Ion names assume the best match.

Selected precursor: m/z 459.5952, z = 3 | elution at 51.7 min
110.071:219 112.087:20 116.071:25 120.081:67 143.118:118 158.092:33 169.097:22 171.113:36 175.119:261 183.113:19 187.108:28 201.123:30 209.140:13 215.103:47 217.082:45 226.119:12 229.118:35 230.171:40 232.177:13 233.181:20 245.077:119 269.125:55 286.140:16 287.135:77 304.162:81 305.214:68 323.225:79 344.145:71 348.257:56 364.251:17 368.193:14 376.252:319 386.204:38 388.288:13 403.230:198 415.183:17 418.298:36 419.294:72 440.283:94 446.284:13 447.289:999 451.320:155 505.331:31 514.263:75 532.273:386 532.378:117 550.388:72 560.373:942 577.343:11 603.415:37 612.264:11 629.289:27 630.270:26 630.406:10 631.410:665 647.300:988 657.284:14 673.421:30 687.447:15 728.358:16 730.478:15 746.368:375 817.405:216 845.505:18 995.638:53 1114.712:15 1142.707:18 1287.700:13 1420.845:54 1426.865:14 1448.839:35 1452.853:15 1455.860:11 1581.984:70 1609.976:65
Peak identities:
y1: 175.119
y2: 304.162
y3: 403.230
y4: 532.273
y5: 647.300
y6: 746.368
y7: 817.405
b1: 376.252
b2: 447.289
b3: 560.373
b4: 631.410
b5: 730.478
b6: 845.505
y1-NH3: 158.092
y2-NH3: 287.135
y3-NH3: 386.204
y4-H2O: 514.263
y5-H2O: 629.289
y5-NH3: 630.270
y6-H2O: 728.358
a1: 348.257
a2: 419.294
a3: 532.378
a4: 603.415
internal AV-CO: 143.118
internal AV: 171.113
internal VD-CO: 187.108
internal EV-CO: 201.123
internal VD: 215.103
internal DE-CO: 217.082
internal EV: 229.118
internal DE: 245.077
internal AVD: 286.140
internal VDE: 344.145
internal AVDE: 415.183
immonium R-NH3: 112.087
intact tag: 305.214
Sequence: [+304.2071]-AALAVDEVER, probability 0.99
Formula: C53[13C]7H102N14[15N]2O20; Precursor mass error: +0.4 ppm; Explained intensity: 82%; Observed mass: 1375.764 Da; Residues the ladder does not order: none

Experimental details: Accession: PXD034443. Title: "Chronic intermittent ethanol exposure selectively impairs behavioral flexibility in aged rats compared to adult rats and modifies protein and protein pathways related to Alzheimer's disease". Species: Rattus norvegicus. Sample details: material: hippocampus; time: young adult (8 weeks old at start); tmt mix: ethanol gavage and water gavage rats; fraction: 14. Proteins were digested with trypsin. Mass spectrometer: Q Exactive HF.